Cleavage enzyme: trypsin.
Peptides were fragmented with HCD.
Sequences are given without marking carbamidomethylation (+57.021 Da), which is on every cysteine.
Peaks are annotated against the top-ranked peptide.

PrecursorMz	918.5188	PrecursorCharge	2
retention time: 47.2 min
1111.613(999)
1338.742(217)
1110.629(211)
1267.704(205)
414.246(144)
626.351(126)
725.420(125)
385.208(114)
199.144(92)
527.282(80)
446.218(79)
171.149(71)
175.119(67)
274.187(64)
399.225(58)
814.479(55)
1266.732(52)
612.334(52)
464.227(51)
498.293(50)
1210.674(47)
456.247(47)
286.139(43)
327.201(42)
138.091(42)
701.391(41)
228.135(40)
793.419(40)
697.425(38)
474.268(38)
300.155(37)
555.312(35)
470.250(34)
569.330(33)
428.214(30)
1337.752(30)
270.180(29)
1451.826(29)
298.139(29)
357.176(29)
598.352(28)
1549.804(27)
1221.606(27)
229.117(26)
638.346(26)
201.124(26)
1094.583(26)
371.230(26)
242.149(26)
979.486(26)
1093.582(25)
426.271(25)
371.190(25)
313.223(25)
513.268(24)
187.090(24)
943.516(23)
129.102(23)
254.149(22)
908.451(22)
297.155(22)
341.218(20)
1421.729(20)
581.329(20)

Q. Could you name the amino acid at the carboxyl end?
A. Arginine (R)

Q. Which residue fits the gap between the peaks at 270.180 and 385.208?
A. A difference of 115.028 is observed; it matches aspartate (D), residue mass 115.027.

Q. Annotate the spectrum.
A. 175.119 is y1 +R, 274.187 is y2 +V, 474.268 is y4 +AE, 701.391 is y6 +NI, 814.479 is y7 +I, 943.516 is y8 +Q(+0.98), 1111.613 is y10 +PA, 1210.674 is y11 +V, 1267.704 is y12 +G, 1338.742 is y13 +A, 1451.826 is y14 +I, 199.144 is b2 +VV, 270.180 is b3 +A, 385.208 is b4 +D, 498.293 is b5 +I, 569.330 is b6 +A, 626.351 is b7 +G, 725.420 is b8 +V, 1094.583 is y10-NH3, 171.149 is a2, 598.352 is a7, 697.425 is a8, 201.124 is DI-CO internal, 228.135 is IN internal, 229.117 is DI internal, 242.149 is IAG internal, 254.149 is GVP internal, 286.139 is VAD internal, 298.139 is PAQ(+0.98) internal, 300.155 is ADI internal, 341.218 is INI internal, 357.176 is Q(+0.98)IN internal, 371.190 is ADIA internal, 399.225 is VADI internal, 428.214 is AQ(+0.98)IN internal

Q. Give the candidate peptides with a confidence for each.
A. VVADIAGVPAQ(+0.98)INIAEVR, 99%